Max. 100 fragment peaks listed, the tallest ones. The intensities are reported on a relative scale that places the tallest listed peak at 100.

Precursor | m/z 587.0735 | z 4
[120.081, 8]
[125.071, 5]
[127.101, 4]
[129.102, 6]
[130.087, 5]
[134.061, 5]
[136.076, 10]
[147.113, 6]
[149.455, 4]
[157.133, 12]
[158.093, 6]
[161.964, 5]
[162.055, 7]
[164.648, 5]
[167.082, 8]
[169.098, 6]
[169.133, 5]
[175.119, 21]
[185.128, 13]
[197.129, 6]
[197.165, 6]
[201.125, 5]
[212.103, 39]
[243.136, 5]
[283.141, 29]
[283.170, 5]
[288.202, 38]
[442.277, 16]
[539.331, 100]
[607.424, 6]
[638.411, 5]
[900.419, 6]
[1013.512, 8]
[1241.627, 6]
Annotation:
175.119 y1
442.277 y4
539.331 y5
185.128 b2
900.419 b8
1013.512 b9
1241.627 b11
158.093 y1-NH3
157.133 a2
169.098 int AP
169.133 int VP-CO
197.129 int VP
212.103 int PN
243.136 int EI
283.141 int APN
Best hit: LAEDKDLDLVEIAPNAVPPVAR, probability 90%
Molecular formula: C104H173N27O34; Monoisotopic mass: 2344.2638 Da; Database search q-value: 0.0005; Protein match: Translation initiation factor IF-3 (infC, A0AAE5ZCV1); Position in protein: 39-60; Protein's organism: Cupriavidus necator; Measured neutral mass: 2344.265 Da

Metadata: Taxon: Cupriavidus necator H16. Sample details: strain: Re2058/pCB113 (derived from H16); material: promoter pull-down eluate from crude protein extract; medium: mineral salts medium with canola oil and urea; treatment: promoter DNA pull-down. Enzyme: trypsin. MS instrument: Q Exactive HF. Multiply charged fragments may be listed at their singly charged m/z, since the data were charge-deconvoluted.